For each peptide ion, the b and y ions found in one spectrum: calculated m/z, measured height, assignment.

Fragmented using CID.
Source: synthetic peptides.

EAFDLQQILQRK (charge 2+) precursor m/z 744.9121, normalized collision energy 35
303.214 = 23 y2
348.155 = 5 b3
393.253 = 5 y6++
431.272 = 23 y3
457.283 = 5 y7++
463.182 = 8 b4
513.825 = 100 y8++
544.357 = 65 y4
571.338 = 32 y9++
576.266 = 15 b5
644.872 = 81 y10++
657.441 = 45 y5
671.859 = 18 b11++
680.391 = 55 y11++
704.325 = 19 b6
785.499 = 60 y6
832.384 = 11 b7
913.558 = 55 y7
945.468 = 11 b8
1026.642 = 32 y8
1058.552 = 8 b9
1141.669 = 15 y9
1186.610 = 6 b10
1288.737 = 5 y10
1342.711 = 16 b11
1359.774 = 3 y11

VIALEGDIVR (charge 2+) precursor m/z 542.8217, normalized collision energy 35
175.119 = 3 y1
213.160 = 24 b2
274.187 = 4 y2
284.197 = 20 b3
387.271 = 4 y3
397.281 = 13 b4
401.227 = 1 y7++
436.745 = 12 y8++
493.287 = 6 y9++
502.298 = 10 y4
526.324 = 28 b5
559.320 = 45 y5
583.345 = 3 b6
688.362 = 46 y6
698.372 = 4 b7
801.446 = 25 y7
811.456 = 5 b8
872.484 = 100 y8
910.524 = 5 b9

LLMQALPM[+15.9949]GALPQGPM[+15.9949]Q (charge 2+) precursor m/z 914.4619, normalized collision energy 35
391.165 = 2 y3
448.186 = 6 y4
486.274 = 1 b4
557.312 = 6 b5
670.396 = 35 b6
673.297 = 100 y6
767.448 = 2 b7
786.381 = 26 y7
857.419 = 4 y8
971.505 = 2 b9
1042.542 = 24 b10
1061.475 = 1 y10
1155.626 = 93 b11
1158.528 = 84 y11
1271.612 = 4 y12
1342.649 = 2 y13
1380.738 = 8 b13
1437.759 = 3 b14
1470.708 = 3 y14

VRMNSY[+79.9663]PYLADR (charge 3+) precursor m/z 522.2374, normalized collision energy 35
175.119 = 3 y1
237.637 = 2 y4++
290.146 = 3 y2
294.650 = 1 b5++
361.183 = 25 y3
367.695 = 100 y6++
416.165 = 50 b6++
464.691 = 11 b7++
474.267 = 21 y4
489.210 = 8 y7++
501.260 = 10 b4
532.726 = 5 y8++
546.223 = 9 b8++
588.292 = 7 b5
589.748 = 2 y9++
602.765 = 24 b9++
637.330 = 8 y5
638.283 = 4 b10++
655.268 = 1 y10++
695.797 = 2 b11++
733.318 = 4 y11++
734.383 = 62 y6
831.322 = 38 b6
1091.438 = 4 b8

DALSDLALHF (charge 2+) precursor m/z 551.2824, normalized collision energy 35
166.086 = 15 y1
187.071 = 20 b2
300.155 = 37 b3
300.679 = 4 y5++
303.145 = 25 y2
358.192 = 2 y6++
387.187 = 15 b4
416.229 = 29 y3
458.250 = 34 y8++
468.743 = 63 b9++
487.266 = 47 y4
493.769 = 4 y9++
502.214 = 9 b5
600.350 = 16 y5
615.298 = 29 b6
686.336 = 19 b7
715.377 = 30 y6
799.420 = 29 b8
802.409 = 100 y7
915.493 = 30 y8
936.479 = 87 b9

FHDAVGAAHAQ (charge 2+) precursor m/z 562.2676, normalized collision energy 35
218.114 = 3 y2
285.135 = 67 b2
285.637 = 10 b5++
327.172 = 2 y7++
355.172 = 9 y3
362.690 = 1 y8++
400.162 = 21 b3
426.210 = 9 y4
453.714 = 45 b9++
471.199 = 22 b4
488.733 = 29 y10++
489.233 = 100 b10++
497.247 = 9 y5
554.268 = 65 y6
570.267 = 20 b5
627.289 = 6 b6
653.337 = 21 y7
698.326 = 11 b7
724.374 = 25 y8
769.363 = 48 b8
839.401 = 98 y9
906.422 = 9 b9
976.460 = 13 y10
977.459 = 10 b10

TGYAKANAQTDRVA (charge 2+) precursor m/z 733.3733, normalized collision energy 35
322.140 = 14 b3
345.224 = 17 y3
393.177 = 12 b4
460.251 = 5 y4
521.272 = 6 b5
537.289 = 24 y10++
561.299 = 14 y5
572.807 = 27 y11++
592.309 = 18 b6
639.315 = 33 b12++
654.339 = 20 y12++
682.849 = 6 y13++
689.358 = 61 y6
706.352 = 10 b7
760.395 = 22 y7
777.389 = 6 b8
874.438 = 50 y8
905.448 = 5 b9
945.475 = 100 y9
1006.495 = 2 b10
1073.570 = 23 y10
1121.522 = 15 b11
1144.607 = 9 y11

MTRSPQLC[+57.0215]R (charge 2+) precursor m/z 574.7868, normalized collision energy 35
175.119 = 12 y1
233.095 = 8 b2
335.150 = 10 y2
337.176 = 4 y5++
351.174 = 2 b6++
380.692 = 4 y6++
389.197 = 34 b3
407.716 = 14 b7++
448.234 = 19 y3
458.743 = 14 y7++
476.229 = 21 b4
487.731 = 10 b8++
509.267 = 17 y8++
673.345 = 89 y5
701.340 = 34 b6
760.377 = 100 y6
814.424 = 43 b7
974.455 = 39 b8

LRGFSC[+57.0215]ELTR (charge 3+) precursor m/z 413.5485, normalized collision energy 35
175.119 = 8 y1
195.129 = 4 y3++
259.650 = 5 y4++
270.192 = 3 b2
276.167 = 47 y2
281.161 = 10 b5++
327.214 = 1 b3
339.666 = 31 y5++
361.176 = 43 b6++
383.182 = 14 y6++
389.251 = 100 y3
425.697 = 47 b7++
474.282 = 19 b4
482.239 = 24 b8++
485.227 = 1 y8++
518.293 = 79 y4
532.763 = 7 b9++
561.314 = 25 b5
563.277 = 3 y9++
678.324 = 7 y5
721.345 = 10 b6
850.388 = 9 b7

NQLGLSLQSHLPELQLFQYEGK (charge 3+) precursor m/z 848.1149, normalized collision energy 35
243.109 = 2 b2
333.177 = 1 y3
356.193 = 8 b3
413.214 = 3 b4
496.240 = 8 y4
526.298 = 3 b5
539.786 = 2 b10++
596.328 = 3 b11++
613.330 = 2 b6
624.299 = 7 y5
676.348 = 11 y11++
709.375 = 7 b13++
726.414 = 1 b7
732.890 = 4 y12++
765.917 = 5 b14++
771.367 = 25 y6
801.420 = 5 y13++
829.947 = 27 b15++
884.451 = 18 y7
886.489 = 32 b16++
908.965 = 5 y15++
941.505 = 2 b9
960.023 = 9 b17++
965.507 = 13 y16++
1009.023 = 36 y17++
1012.510 = 8 y8
1024.052 = 10 b18++
1065.565 = 17 y18++
1078.564 = 1 b10
1094.076 = 100 y19++
1105.584 = 9 b19++
1125.594 = 3 y9
1150.618 = 99 y20++
1170.105 = 19 b20++
1191.648 = 6 b11
1254.636 = 1 y10
1351.689 = 10 y11
1530.828 = 1 b14

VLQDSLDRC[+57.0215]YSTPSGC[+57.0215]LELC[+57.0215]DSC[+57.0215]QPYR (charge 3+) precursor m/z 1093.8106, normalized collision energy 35
435.235 = 16 y3
456.245 = 2 b4
543.277 = 2 b5
563.294 = 5 y4
719.835 = 1 b12++
723.324 = 6 y5
771.388 = 2 b7
800.831 = 2 y12++
810.356 = 13 y6
811.878 = 6 b14++
829.342 = 3 y13++
840.388 = 1 b15++
872.858 = 1 y14++
920.404 = 3 b16++
921.384 = 100 y15++
925.383 = 14 y7
927.489 = 7 b8
971.908 = 29 y16++
976.946 = 4 b17++
1015.424 = 16 y17++
1041.467 = 12 b18++
1085.414 = 19 y8
1087.520 = 1 b9
1176.971 = 2 y19++
1178.024 = 7 b20++
1198.498 = 21 y9
1235.538 = 4 b21++
1250.583 = 20 b10
1255.022 = 7 y20++
1279.054 = 1 b22++
1312.535 = 5 y21++
1327.541 = 15 y10
1337.615 = 14 b11
1359.069 = 2 b23++
1369.077 = 2 y22++
1412.593 = 22 y23++
1423.098 = 11 b24++
1438.663 = 55 b12
1440.625 = 17 y11
1470.107 = 2 y24++
1534.136 = 3 y25++
1535.716 = 3 b13
1553.156 = 5 b26++
1600.655 = 1 y12
1622.748 = 3 b14
1657.677 = 2 y13
1679.769 = 2 b15
1839.800 = 1 b16
1841.761 = 5 y15

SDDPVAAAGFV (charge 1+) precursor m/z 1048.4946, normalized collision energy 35
464.250 = 2 y5
514.214 = 1 b5
535.287 = 6 y6
585.251 = 5 b6
656.289 = 16 b7
727.326 = 35 b8
731.409 = 6 y8
784.347 = 17 b9
846.436 = 1 y9
931.416 = 100 b10